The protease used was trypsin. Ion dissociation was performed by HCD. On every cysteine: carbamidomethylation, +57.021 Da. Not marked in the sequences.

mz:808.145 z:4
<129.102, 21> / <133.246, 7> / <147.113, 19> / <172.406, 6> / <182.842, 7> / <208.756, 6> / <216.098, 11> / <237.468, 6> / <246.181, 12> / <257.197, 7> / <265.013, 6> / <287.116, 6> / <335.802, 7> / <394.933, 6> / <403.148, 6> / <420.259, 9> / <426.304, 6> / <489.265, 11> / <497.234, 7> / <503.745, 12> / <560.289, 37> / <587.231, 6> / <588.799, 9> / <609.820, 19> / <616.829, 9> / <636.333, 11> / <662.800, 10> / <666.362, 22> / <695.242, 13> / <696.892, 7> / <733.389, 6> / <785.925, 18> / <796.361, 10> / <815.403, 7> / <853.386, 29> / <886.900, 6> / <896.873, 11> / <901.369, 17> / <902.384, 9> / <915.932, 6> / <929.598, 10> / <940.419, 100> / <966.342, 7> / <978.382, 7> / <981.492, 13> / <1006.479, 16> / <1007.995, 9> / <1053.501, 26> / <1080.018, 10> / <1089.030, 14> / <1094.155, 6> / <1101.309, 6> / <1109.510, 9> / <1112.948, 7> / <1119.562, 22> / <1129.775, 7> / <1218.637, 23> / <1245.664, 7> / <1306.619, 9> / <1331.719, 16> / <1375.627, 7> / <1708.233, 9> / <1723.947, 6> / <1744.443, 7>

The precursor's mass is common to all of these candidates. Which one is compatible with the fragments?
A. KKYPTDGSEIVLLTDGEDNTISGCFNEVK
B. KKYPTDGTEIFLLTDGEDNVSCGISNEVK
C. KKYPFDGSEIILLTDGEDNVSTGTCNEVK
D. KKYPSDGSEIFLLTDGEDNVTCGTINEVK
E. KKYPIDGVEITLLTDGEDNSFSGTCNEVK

KKYPTDGSEIVLLTDGEDNTISGCFNEVK, option A. Matched b and y ions: 23 for A, 9 for B, 7 for C, 7 for D and 6 for E.

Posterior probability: 99%
Peak identities: y_8+ = 940.419; b_10++ = 560.289; y_7+ = 853.386; y_9+ = 1053.501; b_11+ = 1218.637; b_10+ = 1119.562; b_12++ = 666.362; b_2++ = 129.102; y_1+ = 147.113; b_11++ = 609.820; b_9+ = 1006.479; b_12+ = 1331.719; b_20++ = 1089.030; b_18++ = 981.492; y_2+ = 246.181; b_9++ = 503.745; y_5+ = 636.333; y_4+ = 489.265; internal NT = 216.098; b_20-H2O++ = 1080.018; y_6+ = 796.361; y_24++ = 1306.619; b_3+ = 420.259; b_2+ = 257.197; internal TDGE = 403.148; internal PTDGSE = 587.231; b_6+ = 733.389